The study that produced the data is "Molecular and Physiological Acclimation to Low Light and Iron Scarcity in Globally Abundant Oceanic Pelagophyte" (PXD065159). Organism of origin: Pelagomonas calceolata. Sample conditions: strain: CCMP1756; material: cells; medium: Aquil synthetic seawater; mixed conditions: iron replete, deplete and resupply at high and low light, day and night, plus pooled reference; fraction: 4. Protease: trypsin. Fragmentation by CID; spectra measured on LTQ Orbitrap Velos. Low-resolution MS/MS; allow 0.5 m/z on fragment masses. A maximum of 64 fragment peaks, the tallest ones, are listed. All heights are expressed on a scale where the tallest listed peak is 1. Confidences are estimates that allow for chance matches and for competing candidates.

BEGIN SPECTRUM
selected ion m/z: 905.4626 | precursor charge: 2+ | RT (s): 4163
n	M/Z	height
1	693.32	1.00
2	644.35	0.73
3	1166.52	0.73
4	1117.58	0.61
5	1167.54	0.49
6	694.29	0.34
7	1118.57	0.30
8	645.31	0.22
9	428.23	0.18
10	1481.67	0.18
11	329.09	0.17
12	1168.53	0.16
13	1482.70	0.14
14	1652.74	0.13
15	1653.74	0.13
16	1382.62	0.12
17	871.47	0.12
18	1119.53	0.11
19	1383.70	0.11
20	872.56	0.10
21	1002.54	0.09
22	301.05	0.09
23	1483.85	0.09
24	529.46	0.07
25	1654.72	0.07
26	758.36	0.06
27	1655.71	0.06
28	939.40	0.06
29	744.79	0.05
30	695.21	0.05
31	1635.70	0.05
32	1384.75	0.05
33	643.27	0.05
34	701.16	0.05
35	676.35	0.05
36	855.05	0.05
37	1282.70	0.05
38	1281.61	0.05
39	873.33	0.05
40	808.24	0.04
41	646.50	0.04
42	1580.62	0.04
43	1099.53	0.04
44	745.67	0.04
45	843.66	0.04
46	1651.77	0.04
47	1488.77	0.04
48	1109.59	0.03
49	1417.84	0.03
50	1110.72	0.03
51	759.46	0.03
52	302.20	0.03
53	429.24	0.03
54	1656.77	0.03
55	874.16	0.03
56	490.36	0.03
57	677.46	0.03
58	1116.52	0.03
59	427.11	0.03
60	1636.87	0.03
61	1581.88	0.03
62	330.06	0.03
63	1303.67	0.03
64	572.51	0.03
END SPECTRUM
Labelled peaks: 693.32: y5, 808.24: y6 +D, 939.40: y7 +M, 1109.59: y9 +GL, 1166.52: y10 +G, 1281.61: y11 +D, 1382.62: y12 +T, 1481.67: y13 +V, 329.09: b1 +[TMT6plex]-V, 428.23: b2 +V, 529.46: b3 +T, 644.35: b4 +D, 758.36: b6 +GG, 871.47: b7 +L, 1002.54: b8 +M, 1117.58: b9 +D, 1303.67: b10 +W, 1488.77: b12 +NA, 1635.70: b13 +F, 676.35: y5-17, 1099.53: b9-18, 429.24: b2 isotope, 645.31: b4 isotope, 677.46: y5-17 isotope, 694.29: y5 isotope, 759.46: b6 isotope, 1118.57: b9 isotope, 1167.54: y10 isotope, 1383.70: y12 isotope, 1482.70: y13 isotope, 1636.87: b13 isotope
Rank 1: [TMT6plex]-VVTDGGLMDWNAFR (confidence 99%)
Elemental formula: C78[13C]4H125N20[15N]O23S; Error: +1.3 ppm; Backbone bonds with an ion: 12 of 13; Protein match: Uncharacterized protein (PCAL00307_LOCUS20977, A0A7S4A6P3); Position in protein: 142-155; Organism: Pelagomonas calceolata; Measured neutral mass: 1808.911 Da; Order not fixed by the main ion series: N11-A12